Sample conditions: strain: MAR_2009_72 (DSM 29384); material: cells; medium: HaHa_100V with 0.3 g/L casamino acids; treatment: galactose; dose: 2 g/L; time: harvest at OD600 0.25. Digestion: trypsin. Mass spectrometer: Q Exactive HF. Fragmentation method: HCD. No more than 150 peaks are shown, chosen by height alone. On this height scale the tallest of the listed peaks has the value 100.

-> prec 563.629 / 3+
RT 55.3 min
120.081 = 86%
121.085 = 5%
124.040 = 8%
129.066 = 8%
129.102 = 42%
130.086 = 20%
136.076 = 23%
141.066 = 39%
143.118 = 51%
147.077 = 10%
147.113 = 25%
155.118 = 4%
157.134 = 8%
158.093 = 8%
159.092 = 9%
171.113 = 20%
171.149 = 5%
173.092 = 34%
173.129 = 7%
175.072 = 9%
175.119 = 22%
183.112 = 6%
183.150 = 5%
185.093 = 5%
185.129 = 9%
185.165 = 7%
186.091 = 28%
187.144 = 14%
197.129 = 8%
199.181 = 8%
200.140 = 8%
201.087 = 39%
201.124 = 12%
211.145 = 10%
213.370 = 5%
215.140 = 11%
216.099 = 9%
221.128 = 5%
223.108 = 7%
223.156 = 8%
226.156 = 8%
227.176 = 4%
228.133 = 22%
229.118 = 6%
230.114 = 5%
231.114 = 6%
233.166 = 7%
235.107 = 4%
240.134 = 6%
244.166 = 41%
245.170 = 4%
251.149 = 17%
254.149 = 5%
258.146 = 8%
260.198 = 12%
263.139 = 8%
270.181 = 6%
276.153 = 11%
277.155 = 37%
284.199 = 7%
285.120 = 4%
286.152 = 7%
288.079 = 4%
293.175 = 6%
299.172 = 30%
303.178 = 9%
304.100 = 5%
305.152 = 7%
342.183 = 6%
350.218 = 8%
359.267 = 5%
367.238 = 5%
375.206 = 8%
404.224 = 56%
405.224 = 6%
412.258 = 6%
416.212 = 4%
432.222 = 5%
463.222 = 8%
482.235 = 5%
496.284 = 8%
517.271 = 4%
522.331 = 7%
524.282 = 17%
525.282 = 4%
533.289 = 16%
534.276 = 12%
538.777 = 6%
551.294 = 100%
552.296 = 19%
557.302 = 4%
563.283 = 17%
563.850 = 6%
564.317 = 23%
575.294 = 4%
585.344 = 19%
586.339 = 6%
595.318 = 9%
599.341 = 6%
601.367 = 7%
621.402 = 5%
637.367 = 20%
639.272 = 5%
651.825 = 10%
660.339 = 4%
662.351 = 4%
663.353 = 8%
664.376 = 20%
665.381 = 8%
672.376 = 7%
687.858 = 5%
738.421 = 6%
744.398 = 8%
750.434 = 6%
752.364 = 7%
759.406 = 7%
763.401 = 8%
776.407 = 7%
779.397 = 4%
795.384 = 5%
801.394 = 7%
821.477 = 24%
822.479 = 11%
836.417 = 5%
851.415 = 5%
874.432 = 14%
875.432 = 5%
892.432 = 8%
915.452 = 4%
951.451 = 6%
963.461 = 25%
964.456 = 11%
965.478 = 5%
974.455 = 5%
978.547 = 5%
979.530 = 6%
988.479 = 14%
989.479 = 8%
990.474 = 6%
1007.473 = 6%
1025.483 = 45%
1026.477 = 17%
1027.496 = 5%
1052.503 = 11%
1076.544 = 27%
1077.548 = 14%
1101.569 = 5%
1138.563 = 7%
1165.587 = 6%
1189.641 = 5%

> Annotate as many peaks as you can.
551.294 = y4, 120.081 = Imm-F, 404.224 = y3, 1025.483 = b10, 175.119 = y1, 664.376 = y5, 637.367 = b6, 552.296 = y4+i, 1026.477 = b10+i, 524.282 = b5, 533.289 = y4-H2O, 276.153 = y4^2, 1052.503 = y9, 147.077 = a2, 651.825 = y11^2, 175.072 = b2, 303.178 = y2, 665.381 = y5+i, 158.093 = y1-NH3, 350.218 = int. VLH, 496.284 = a5, 1138.563 = b11, 286.152 = y2-NH3, 405.224 = y3+i, 1007.473 = b10-H2O, 738.421 = b7, 1165.587 = y10, 951.451 = y8, 121.085 = Imm-F+i, 836.417 = y7, 779.397 = y6, 525.282 = b5+i

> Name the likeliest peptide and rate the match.
SSVLHITN[Deamidated]GDIFTQR
Confidence in the match: 0.95

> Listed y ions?
y1, y2, y3, y4, y5, y6, y7, y8, y9, y10 and y11.

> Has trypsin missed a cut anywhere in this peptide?
None present.

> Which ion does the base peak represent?
At m/z 551.294 the ion is y4, which denotes the last 4 residues (FTQR), charge 1+.